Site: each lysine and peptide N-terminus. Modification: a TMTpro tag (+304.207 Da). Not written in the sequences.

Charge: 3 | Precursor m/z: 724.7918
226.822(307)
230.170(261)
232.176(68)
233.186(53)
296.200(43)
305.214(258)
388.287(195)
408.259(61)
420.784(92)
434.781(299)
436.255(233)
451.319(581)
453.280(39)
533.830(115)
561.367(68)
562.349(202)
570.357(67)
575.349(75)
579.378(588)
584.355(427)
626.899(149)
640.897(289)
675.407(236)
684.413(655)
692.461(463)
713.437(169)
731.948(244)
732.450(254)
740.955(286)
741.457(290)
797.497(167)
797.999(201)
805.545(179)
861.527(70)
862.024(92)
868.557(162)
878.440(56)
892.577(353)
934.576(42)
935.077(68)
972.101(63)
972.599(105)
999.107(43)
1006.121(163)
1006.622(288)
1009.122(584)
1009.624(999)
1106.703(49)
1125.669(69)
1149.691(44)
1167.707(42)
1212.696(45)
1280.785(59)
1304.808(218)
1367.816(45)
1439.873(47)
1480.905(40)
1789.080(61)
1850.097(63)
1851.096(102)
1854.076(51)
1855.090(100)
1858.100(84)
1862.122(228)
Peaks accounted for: [(305.214, "cleaved tag"), (408.259, "a1"), (434.781, "b2++"), (436.255, "b1"), (451.319, "y1"), (533.830, "b4++"), (561.367, "y2-H2O"), (562.349, "y2-NH3"), (575.349, "b5-H2O++"), (579.378, "y2"), (584.355, "b5++"), (640.897, "b6++"), (675.407, "b7-H2O++"), (684.413, "b7++"), (692.461, "y3"), (731.948, "b8-H2O++"), (732.450, "b8-H2O++ isotope"), (740.955, "b8++"), (741.457, "b8++ isotope"), (797.497, "b9++"), (797.999, "b9++ isotope"), (805.545, "y4"), (861.527, "b10++"), (862.024, "b10++ isotope"), (868.557, "b2"), (892.577, "y5"), (1106.703, "y7"), (1149.691, "b5-H2O"), (1167.707, "b5"), (1280.785, "b6"), (1304.808, "y9"), (1367.816, "b7"), (1480.905, "b8")]
Potential peptides:
1) MKPTTISLLQK - 0.99
Theoretical neutral mass: 2171.3533 Da | Mass error: +0.1 ppm | Explained intensity: 61%

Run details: The protein sample was treated with trypsin for digestion. Measurements were performed with Orbitrap Fusion Lumos as the instrument.